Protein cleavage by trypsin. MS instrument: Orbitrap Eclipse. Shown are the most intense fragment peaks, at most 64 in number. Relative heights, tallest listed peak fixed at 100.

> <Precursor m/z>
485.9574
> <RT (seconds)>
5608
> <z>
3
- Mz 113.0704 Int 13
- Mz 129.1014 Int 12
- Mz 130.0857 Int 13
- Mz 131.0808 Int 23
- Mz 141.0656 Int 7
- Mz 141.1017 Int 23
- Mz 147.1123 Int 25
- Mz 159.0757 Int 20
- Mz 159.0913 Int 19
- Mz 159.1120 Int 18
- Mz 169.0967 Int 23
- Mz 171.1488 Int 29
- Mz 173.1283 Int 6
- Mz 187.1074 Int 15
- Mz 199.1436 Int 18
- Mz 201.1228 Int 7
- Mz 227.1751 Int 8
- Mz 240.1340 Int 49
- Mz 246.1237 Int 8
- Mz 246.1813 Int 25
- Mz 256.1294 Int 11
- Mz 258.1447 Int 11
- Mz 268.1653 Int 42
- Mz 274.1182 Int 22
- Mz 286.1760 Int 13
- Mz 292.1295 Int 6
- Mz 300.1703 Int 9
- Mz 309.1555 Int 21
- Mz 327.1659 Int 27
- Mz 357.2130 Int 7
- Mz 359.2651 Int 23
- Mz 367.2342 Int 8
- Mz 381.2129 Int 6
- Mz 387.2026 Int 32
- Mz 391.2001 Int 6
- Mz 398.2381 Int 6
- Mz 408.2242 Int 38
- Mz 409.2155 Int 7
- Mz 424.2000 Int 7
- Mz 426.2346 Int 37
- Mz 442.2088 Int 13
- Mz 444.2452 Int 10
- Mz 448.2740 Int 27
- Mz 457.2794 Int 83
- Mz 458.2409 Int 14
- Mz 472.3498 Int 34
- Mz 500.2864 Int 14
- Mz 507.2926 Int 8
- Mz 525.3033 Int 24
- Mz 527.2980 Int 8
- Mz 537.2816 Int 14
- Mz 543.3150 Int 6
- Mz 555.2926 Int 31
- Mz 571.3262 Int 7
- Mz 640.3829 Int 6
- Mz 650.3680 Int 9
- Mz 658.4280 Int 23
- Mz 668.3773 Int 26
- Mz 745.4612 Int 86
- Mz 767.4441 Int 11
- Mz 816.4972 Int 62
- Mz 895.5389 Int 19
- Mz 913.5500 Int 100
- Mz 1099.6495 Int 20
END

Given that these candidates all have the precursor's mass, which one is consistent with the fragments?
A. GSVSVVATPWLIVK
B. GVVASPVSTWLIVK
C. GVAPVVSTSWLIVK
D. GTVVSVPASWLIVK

GTVVSVPASWLIVK (D). Count the b and y ions that match: 5 for A, 5 for B, 6 for C and 15 for D.

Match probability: 99%
Labelled peaks:
129.1014  y_1-H2O
130.0857  y_1-NH3
131.0808  a_2
141.0656  b_2-H2O
141.1017  internal PA-CO
147.1123  y_1
159.0757  b_2
159.0913  Imm-W
159.1120  internal VS-CO
169.0967  internal PA
171.1488  internal VV-CO
173.1283  internal TV-CO
187.1074  internal VS
199.1436  internal VV
201.1228  internal TV
227.1751  internal LI
240.1340  b_3-H2O
246.1237  internal SW-CO
246.1813  y_2
256.1294  internal PAS
258.1447  b_3
268.1653  internal VPA
274.1182  internal SW
286.1760  internal VVS
300.1703  internal WL
357.2130  b_4
359.2651  y_3
387.2026  internal SWL
426.2346  b_5-H2O
442.2088  internal PASW
444.2452  b_5
448.2740  y_8-H2O++
457.2794  y_8++
458.2409  internal ASWL
472.3498  y_4
500.2864  internal SWLI
525.3033  b_6-H2O
543.3150  b_6
555.2926  internal PASWL
658.4280  y_5
668.3773  internal PASWLI
745.4612  y_6
816.4972  y_7
895.5389  y_8-H2O
913.5500  y_8
1099.6495  y_10